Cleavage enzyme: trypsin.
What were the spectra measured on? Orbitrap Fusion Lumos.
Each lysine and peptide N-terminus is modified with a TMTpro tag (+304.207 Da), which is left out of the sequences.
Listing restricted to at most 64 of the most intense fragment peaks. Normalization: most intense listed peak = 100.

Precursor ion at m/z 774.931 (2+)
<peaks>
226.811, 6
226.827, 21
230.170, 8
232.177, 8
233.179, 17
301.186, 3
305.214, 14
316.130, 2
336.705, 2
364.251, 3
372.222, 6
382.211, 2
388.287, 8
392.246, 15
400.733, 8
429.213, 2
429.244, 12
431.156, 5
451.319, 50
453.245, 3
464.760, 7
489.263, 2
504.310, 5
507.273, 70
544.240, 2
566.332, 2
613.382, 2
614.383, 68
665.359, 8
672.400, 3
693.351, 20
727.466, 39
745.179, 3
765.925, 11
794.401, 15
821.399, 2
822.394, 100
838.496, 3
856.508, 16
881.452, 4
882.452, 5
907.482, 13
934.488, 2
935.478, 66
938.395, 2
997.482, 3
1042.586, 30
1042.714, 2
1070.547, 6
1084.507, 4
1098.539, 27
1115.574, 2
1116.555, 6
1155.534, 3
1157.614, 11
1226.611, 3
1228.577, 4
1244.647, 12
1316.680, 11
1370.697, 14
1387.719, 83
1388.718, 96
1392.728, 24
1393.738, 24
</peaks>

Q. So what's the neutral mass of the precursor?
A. The neutral mass is 1547.847 Da, from (m/z − 1.00728) × 2.

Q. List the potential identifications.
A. SDWEIYK
Est. probability: 99%

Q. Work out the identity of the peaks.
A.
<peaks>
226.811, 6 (unassigned)
226.827, 21 (unassigned)
230.170, 8 (unassigned)
232.177, 8 (unassigned)
233.179, 17 (unassigned)
301.186, 3 (unassigned)
305.214, 14 (tag ion)
316.130, 2 (internal-WE)
336.705, 2 (unassigned)
364.251, 3 (a1)
372.222, 6 (unassigned)
382.211, 2 (unassigned)
388.287, 8 (unassigned)
392.246, 15 (b1)
400.733, 8 (unassigned)
429.213, 2 (internal-WEI)
429.244, 12 (unassigned)
431.156, 5 (internal-DWE)
451.319, 50 (y1)
453.245, 3 (unassigned)
464.760, 7 (unassigned)
489.263, 2 (b2-H2O)
504.310, 5 (unassigned)
507.273, 70 (b2)
544.240, 2 (internal-DWEI)
566.332, 2 (unassigned)
613.382, 2 (unassigned)
614.383, 68 (y2)
665.359, 8 (a3)
672.400, 3 (unassigned)
693.351, 20 (b3)
727.466, 39 (y3)
745.179, 3 (unassigned)
765.925, 11 (precursor-H2O²⁺)
794.401, 15 (a4)
821.399, 2 (unassigned)
822.394, 100 (b4)
838.496, 3 (y4-H2O)
856.508, 16 (y4)
881.452, 4 (unassigned)
882.452, 5 (unassigned)
907.482, 13 (a5)
934.488, 2 (unassigned)
935.478, 66 (b5)
938.395, 2 (unassigned)
997.482, 3 (unassigned)
1042.586, 30 (y5)
1042.714, 2 (unassigned)
1070.547, 6 (a6)
1084.507, 4 (unassigned)
1098.539, 27 (b6)
1115.574, 2 (unassigned)
1116.555, 6 (unassigned)
1155.534, 3 (unassigned)
1157.614, 11 (y6)
1226.611, 3 (unassigned)
1228.577, 4 (unassigned)
1244.647, 12 (unassigned)
1316.680, 11 (unassigned)
1370.697, 14 (unassigned)
1387.719, 83 (unassigned)
1388.718, 96 (unassigned)
1392.728, 24 (unassigned)
1393.738, 24 (unassigned)
</peaks>

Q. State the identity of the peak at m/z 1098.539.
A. m/z 1098.539 is identified as b6, representing the first 6 residues (SDWEIY), charge 1+.

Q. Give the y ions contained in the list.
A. y1, y2, y3, y4, y5 and y6.

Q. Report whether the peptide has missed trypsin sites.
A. None.